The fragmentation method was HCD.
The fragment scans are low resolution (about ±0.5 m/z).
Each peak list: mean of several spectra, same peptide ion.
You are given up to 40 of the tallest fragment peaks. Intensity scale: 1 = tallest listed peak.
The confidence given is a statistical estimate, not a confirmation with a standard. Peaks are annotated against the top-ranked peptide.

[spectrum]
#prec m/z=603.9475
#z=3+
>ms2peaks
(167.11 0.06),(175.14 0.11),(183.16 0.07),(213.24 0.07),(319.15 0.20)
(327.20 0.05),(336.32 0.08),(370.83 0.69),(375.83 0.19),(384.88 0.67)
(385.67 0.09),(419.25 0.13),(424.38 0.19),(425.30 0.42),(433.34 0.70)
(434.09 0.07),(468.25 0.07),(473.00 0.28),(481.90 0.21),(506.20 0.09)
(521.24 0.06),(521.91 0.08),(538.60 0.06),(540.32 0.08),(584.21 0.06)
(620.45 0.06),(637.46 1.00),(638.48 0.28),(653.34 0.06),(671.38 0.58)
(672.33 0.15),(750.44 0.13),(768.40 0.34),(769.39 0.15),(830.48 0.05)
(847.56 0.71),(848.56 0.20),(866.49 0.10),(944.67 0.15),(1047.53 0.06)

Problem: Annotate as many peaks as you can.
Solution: y1 = 175.14; y3 = 425.30; y3^2 = 213.24; y4 = 540.32; y5 = 637.46; y5^2 = 319.15; y6 = 750.44; y6^2 = 375.83; y7 = 847.56; y7^2 = 424.38; y8 = 944.67; y8^2 = 473.00; y9^2 = 521.24; b8 = 866.49; y5-NH3 = 620.45; y7-NH3 = 830.48; b6-H3PO4 = 584.21; b7-H3PO4 = 671.38; b7-H3PO4^2 = 336.32; b8-H3PO4 = 768.40; b8-H3PO4^2 = 384.88; b9-H3PO4^2 = 433.34; b10-H3PO4^2 = 481.90; b11-H3PO4^2 = 538.60; y5 M+1 = 638.48; b7-H3PO4 M+1 = 672.33; y7 M+1 = 848.56

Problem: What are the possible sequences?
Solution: S(+79.97)GERGDSPPPLPDHLR
P(correct): 0.85
Next best: SGERGDS(+79.97)PPPLPDHLR, probability 0.10
Localization is not certain.

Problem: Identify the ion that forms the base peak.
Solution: mz=637.46; ion=y5; description=the last 5 residues (PDHLR), charge 1+

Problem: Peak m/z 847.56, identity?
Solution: m/z 847.56 is assigned as y7, that is, the last 7 residues (PLPDHLR), charge 1+.

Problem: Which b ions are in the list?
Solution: b8.

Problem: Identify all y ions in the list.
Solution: y1, y3, y4, y5, y6, y7, y8 and y9.